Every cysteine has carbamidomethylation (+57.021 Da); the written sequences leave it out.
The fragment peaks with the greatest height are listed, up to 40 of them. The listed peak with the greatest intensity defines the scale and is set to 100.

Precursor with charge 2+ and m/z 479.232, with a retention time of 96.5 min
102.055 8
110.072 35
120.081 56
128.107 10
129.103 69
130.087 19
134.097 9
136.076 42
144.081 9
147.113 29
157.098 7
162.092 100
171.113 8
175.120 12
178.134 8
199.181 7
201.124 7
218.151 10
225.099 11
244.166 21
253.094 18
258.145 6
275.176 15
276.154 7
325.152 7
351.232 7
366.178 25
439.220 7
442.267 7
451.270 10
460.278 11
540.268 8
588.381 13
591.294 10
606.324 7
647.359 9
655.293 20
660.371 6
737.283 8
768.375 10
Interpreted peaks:
mz,ion
147.11,y(1)
276.15,y(2)
439.22,y(3)
540.27,y(4)
655.29,y(5)
768.38,y(6)
129.10,y(1)-H2O
130.09,y(1)-NH3
258.15,y(2)-H2O
162.09,a(1)
275.18,a(2)
102.06,immonium E
120.08,immonium F
136.08,immonium Y
Best hit: (+42.01)-FLDTYEK (confidence 90%)
PTMs: acetylation on the N-terminus
Chemical formula: C45H64N8O15
Backbone bonds with an ion: 6 of 6

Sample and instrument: Taxonomy: Bombyx mori. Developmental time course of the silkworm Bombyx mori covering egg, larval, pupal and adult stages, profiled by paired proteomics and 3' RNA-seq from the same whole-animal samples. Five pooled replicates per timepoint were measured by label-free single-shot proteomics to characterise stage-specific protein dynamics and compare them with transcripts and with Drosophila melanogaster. Sample details: material: whole animal; time: pupa, day 3 post-pupation; stage: pupa. Peptides were produced with trypsin as the protease. The mass spectrometer used was Orbitrap Exploris 480, with HCD as the fragmentation method.